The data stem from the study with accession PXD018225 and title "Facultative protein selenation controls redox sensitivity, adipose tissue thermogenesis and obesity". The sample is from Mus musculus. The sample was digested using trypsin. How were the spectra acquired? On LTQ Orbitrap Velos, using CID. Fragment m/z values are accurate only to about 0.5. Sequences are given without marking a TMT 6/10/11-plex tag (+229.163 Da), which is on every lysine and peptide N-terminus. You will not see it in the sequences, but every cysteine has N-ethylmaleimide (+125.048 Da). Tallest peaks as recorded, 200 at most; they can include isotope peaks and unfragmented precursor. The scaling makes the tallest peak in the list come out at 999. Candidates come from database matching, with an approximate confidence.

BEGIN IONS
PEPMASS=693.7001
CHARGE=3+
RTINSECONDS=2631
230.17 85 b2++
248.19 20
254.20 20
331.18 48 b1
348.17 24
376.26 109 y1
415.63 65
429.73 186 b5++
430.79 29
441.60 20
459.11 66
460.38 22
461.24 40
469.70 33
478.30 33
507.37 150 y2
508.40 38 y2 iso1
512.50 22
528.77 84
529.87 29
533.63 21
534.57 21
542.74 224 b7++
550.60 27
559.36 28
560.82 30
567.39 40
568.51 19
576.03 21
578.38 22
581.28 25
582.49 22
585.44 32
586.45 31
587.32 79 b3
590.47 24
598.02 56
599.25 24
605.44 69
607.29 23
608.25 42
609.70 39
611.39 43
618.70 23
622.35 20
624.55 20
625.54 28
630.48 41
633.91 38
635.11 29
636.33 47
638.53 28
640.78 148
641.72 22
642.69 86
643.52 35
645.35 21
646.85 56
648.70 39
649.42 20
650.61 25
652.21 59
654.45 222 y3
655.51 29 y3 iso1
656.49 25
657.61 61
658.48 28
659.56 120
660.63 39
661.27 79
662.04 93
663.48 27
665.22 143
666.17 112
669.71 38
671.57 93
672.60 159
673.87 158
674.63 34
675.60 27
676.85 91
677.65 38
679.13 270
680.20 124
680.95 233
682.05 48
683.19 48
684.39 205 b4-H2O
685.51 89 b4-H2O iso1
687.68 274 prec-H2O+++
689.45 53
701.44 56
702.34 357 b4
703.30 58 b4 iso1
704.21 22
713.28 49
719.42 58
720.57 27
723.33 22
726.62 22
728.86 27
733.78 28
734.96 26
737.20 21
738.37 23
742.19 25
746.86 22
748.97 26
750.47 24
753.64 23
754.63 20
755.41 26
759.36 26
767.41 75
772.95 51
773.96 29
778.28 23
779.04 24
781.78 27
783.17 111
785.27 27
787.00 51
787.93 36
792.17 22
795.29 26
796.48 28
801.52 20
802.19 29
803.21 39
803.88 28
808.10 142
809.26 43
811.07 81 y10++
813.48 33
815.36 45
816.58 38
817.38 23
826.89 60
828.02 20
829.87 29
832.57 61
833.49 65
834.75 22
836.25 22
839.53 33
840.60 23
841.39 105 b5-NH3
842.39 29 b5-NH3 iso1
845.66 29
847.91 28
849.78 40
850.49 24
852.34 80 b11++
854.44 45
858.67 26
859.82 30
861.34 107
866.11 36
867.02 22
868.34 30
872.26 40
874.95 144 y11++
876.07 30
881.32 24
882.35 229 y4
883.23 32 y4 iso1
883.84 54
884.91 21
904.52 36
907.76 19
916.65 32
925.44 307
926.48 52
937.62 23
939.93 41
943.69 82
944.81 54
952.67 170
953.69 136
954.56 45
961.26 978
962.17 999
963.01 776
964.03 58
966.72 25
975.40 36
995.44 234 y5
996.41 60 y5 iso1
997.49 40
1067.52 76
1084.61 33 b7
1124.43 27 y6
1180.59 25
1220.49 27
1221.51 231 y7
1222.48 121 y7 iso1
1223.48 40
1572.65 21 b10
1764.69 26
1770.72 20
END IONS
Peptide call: TQQDRPEICFMK, probability 99%
Modifications: only the fixed ones; Molecular formula: C85[13C]8H149N21[15N]2O26S2; Calculated mass: 2078.0695 Da; Bonds covered: 11 of 11; Protein match: Calcium-transporting ATPase type 2C member 1 (Atp2c1, Q80XR2); Position in protein: 468-479; Protein's organism: Mus musculus